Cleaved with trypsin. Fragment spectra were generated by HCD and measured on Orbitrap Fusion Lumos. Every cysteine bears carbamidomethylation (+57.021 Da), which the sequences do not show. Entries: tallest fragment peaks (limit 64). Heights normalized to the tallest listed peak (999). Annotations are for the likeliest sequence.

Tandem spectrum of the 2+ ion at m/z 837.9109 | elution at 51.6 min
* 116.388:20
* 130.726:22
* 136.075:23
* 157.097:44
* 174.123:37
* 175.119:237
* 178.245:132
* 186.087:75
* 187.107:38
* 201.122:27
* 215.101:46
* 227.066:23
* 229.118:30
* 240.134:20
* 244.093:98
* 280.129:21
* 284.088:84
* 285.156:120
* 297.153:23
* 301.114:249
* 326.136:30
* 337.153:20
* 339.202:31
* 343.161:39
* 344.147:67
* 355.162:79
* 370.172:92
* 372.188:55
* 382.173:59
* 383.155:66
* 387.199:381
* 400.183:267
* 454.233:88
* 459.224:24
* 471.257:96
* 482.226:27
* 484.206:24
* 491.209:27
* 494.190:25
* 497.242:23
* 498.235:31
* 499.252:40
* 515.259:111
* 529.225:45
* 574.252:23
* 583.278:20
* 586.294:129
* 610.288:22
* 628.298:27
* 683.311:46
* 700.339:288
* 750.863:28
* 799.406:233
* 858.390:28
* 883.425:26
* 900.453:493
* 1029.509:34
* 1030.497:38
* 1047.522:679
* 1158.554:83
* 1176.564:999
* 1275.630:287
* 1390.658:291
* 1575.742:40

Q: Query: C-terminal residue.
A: The residue is arginine (R).

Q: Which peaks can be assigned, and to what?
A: 175.12 -> y1; 387.20 -> y3; 515.26 -> y4; 586.29 -> y5; 700.34 -> y6; 799.41 -> y7; 900.45 -> y8; 1047.52 -> y9; 1176.56 -> y10; 1275.63 -> y11; 1390.66 -> y12; 1575.74 -> y14; 157.10 -> b2; 285.16 -> b3; 400.18 -> b4; 499.25 -> b5; 628.30 -> b6; 370.17 -> y3-17; 497.24 -> y4-18; 498.24 -> y4-17; 683.31 -> y6-17; 883.43 -> y8-17; 1029.51 -> y9-18; 1030.50 -> y9-17; 1158.55 -> y10-18; 750.86 -> y13-18^2+; 382.17 -> b4-18; 383.16 -> b4-17; 482.23 -> b5-17; 610.29 -> b6-18; 372.19 -> a4; 471.26 -> a5; 186.09 -> int(GQ); 187.11 -> int(DV-28); 201.12 -> int(TV); 215.10 -> int(DV); 229.12 -> int(VE); 244.09 -> int(QD); 297.15 -> int(AQP); 301.11 -> int(GQD); 326.14 -> int(DVE-18); 343.16 -> int(QDV); 344.15 -> int(DVE)

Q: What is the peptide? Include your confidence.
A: VGQDVEFTVNAQPDR (confident)

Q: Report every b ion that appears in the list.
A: b2, b3, b4, b5 and b6.

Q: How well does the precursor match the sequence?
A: theoretical_mz=837.9077; error=+3.8 ppm.

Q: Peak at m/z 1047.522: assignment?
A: The m/z 1047.522 peak is y9, meaning the last 9 residues (FTVNAQPDR), charge 1+.